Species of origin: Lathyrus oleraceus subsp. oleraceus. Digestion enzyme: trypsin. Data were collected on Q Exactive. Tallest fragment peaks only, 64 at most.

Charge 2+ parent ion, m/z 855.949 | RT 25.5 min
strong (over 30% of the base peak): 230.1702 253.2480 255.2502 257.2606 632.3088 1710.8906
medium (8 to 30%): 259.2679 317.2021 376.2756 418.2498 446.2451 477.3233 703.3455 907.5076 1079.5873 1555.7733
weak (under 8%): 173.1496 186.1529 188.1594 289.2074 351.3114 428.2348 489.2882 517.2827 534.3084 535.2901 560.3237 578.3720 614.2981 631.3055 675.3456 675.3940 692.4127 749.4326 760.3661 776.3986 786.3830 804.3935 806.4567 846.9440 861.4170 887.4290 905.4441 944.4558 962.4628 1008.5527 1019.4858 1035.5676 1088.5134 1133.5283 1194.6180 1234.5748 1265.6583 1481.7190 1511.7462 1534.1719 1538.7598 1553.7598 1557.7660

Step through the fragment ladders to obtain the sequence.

A neutral mass of 1709.883 Da follows from the precursor at m/z 855.949 with charge 2+.

The y-ion series, read from the C-terminus, with a start of 19.018 (water plus a proton):
y1 376.2756: +357.2578 = K(+229.16)
y2 477.3233: +101.0477 = T
y3 578.3720: +101.0487 = T
y4 692.4127: +114.0407 = N
y5 749.4326: +57.0199 = G
y6 806.4567: +57.0241 = G
y7 907.5076: +101.0509 = T
y8 1008.5527: +101.0451 = T
y9 1079.5873: +71.0346 = A
y10 1194.6180: +115.0307 = D
y11 1265.6583: +71.0403 = A
Between the last y ion and the whole peptide (MH+): 445.23 = possibly D + T, or E + S, after taking off the terminal +229.16

Start at 1.007 (a proton) and follow the b series from the N-terminus:
b1 317.2021: +316.1948 = S with the terminal +229.16
b2 446.2451: +129.0430 = E
b3 517.2827: +71.0376 = A
b4 632.3088: +115.0261 = D
b5 703.3455: +71.0367 = A
b6 804.3935: +101.0480 = T
b7 905.4441: +101.0506 = T
b8 962.4628: +57.0187 = G
b9 1019.4858: +57.0230 = G
b10 1133.5283: +114.0425 = N
b11 1234.5748: +101.0465 = T
MH+ less water exceeds the last b ion by 458.31, corresponding to possibly K(+229.16) + T

matched_peptide = (tmt)-SEADATTGGNTTK(tmt); calculated_mass = 1709.884 Da.

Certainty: 99%
Assigned peaks: {"intact tag": 230.17, "a1": 289.21, "b1": 317.20, "y1": 376.28, "a2": 418.25, "b2-H2O": 428.23, "b2": 446.25, "y2": 477.32, "a3": 489.29, "b3": 517.28, "y3": 578.37, "b4-H2O": 614.30, "b4": 632.31, "y4-NH3": 675.39, "y4": 692.41, "b5": 703.35, "y5": 749.43, "a6": 776.40, "b6-H2O": 786.38, "b6": 804.39, "y6": 806.46, "prec-H2O(2+)": 846.94, "b7-H2O": 887.43, "b7": 905.44, "y7": 907.51, "b8-H2O": 944.46, "b8": 962.46, "y8": 1008.55, "b9": 1019.49, "y9": 1079.59, "b10": 1133.53, "y10": 1194.62, "b11": 1234.57, "y11": 1265.66, "prec": 1710.89}